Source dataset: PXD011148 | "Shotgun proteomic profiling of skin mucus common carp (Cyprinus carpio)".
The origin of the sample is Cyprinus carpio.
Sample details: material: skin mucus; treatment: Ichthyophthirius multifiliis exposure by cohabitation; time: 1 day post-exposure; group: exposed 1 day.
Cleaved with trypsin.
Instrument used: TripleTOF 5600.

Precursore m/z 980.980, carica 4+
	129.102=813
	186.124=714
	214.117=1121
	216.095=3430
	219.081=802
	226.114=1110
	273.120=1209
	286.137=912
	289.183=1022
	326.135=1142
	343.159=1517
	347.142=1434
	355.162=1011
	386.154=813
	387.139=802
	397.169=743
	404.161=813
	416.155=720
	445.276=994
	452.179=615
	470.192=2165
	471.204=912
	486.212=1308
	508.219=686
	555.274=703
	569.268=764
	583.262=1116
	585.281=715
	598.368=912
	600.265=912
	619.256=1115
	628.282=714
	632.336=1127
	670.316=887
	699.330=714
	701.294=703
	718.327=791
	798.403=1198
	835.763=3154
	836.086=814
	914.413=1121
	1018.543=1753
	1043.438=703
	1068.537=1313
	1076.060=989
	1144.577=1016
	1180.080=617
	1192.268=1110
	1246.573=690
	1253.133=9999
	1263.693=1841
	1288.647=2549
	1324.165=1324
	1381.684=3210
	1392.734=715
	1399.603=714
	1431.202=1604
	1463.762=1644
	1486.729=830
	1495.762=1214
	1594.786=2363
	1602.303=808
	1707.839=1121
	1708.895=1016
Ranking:
#1 SQMSGQVNVEVDAAPQEDLSKIMAEIREQYEGVAAK, 0.99
Calculated mass: 3919.8932 Da
Matched intensity: 72%
Backbone bonds with an ion: 18 of 35
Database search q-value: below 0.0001
Neutral mass: 3919.891 Da
Order taken from the database: S1-Q2, S4-Q6, N8-V9, P15-E17, L19-I22, I26-E31, G32-V33, A34-K36
Marked peaks:
mz,ion
129.102,y1-18
186.124,internal VN-28
214.117,internal VN
216.095,b2
219.081,internal MS
273.120,internal SGQ
289.183,y3
343.159,internal NVE
347.142,b3
355.162,internal PQE
404.161,internal QMSG
416.155,b4-18
445.276,y5
470.192,internal PQED
619.256,b6
632.336,y11(2+)
701.294,b7-17
718.327,b7
835.763,y22(3+)
914.413,b9-17
1018.543,y18(2+)
1043.438,b10-17
1068.537,y29(3+)
1076.060,y19(2+)
1192.268,y33(3+)
1253.133,y22(2+)
1263.693,y11
1288.647,y23(2+)
1324.165,y24(2+)
1381.684,y25(2+)
1392.734,y12
1399.603,b14-17
1431.202,y26(2+)
1463.762,y13
1486.729,y27-18(2+)
1495.762,y27(2+)
1594.786,y14
1602.303,y29(2+)